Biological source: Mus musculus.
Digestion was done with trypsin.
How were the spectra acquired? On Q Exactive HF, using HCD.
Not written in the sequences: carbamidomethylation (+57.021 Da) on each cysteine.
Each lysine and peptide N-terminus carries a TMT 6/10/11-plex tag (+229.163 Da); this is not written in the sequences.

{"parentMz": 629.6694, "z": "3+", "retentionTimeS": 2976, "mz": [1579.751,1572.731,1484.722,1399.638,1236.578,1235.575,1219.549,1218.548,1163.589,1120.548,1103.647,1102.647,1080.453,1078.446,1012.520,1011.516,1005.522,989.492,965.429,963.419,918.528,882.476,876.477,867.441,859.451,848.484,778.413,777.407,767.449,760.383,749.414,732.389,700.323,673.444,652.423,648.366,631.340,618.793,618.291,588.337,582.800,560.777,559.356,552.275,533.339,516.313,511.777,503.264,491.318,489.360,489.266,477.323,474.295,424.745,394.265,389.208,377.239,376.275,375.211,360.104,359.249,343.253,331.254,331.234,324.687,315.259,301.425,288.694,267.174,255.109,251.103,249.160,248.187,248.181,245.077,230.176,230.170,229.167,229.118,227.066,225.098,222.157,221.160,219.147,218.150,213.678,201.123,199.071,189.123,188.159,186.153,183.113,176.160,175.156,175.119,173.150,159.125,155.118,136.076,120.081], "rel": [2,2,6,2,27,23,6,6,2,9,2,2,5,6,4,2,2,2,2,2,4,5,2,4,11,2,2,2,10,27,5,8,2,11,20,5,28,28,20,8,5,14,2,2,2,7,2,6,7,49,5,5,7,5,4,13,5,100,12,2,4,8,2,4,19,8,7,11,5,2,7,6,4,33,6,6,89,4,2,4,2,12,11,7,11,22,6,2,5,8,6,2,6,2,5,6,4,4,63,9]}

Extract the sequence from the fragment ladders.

With a charge of 3+, the precursor at m/z 629.6694 amounts to 1885.986 Da as a neutral molecule.

y series (read from the C-terminus; start 19.018, water plus a proton):
y1 376.275: +357.257 = K(+229.16)
y2 489.360: +113.085 = L/I
y3 652.423: +163.063 = Y
y4 767.449: +115.026 = D
y5 882.476: +115.027 = D
y6 1011.516: +129.040 = E
How far from the last y ion to MH+? 875.48 = residues not identified by this step

b ions in order from the N-terminus, measured from a proton (1.007):
b1 377.239: +376.232 = F with the terminal +229.16
b2 533.339: +156.100 = R
b3 648.366: +115.027 = D
b4 777.407: +129.041 = E
b5 876.477: +99.070 = V
b6 1005.522: +129.045 = E
b7 1120.548: +115.026 = D
b8 1235.575: +115.027 = D
Last b -> MH+ - H2O (whole peptide): 633.41 = residues not identified by this step

The peptide that matches is FRDEVEDDYIK, with a calculated mass of 1885.983 Da. These steps cannot tell L from I.

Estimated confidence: secure
Fragment annotation: 376.28 -> y1; 489.36 -> y2; 652.42 -> y3; 767.45 -> y4; 882.48 -> y5; 1011.52 -> y6; 377.24 -> b1; 533.34 -> b2; 267.17 -> b2^2; 648.37 -> b3; 324.69 -> b3^2; 777.41 -> b4; 389.21 -> b4^2; 876.48 -> b5; 1005.52 -> b6; 503.26 -> b6^2; 1120.55 -> b7; 560.78 -> b7^2; 1235.58 -> b8; 618.29 -> b8^2; 359.25 -> y1-17; 516.31 -> b2-17; 631.34 -> b3-17; 760.38 -> b4-17; 859.45 -> b5-17; 1218.55 -> b8-17; 749.41 -> a4; 848.48 -> a5; 201.12 -> int. EV-28; 227.07 -> int. DE-18; 229.12 -> int. EV; 245.08 -> int. DE; 360.10 -> int. EDD; 120.08 -> immonium F; 136.08 -> immonium Y; 230.17 -> intact tag; 618.79 -> b8^2+i; 1219.55 -> b8-17+i; 1236.58 -> b8+i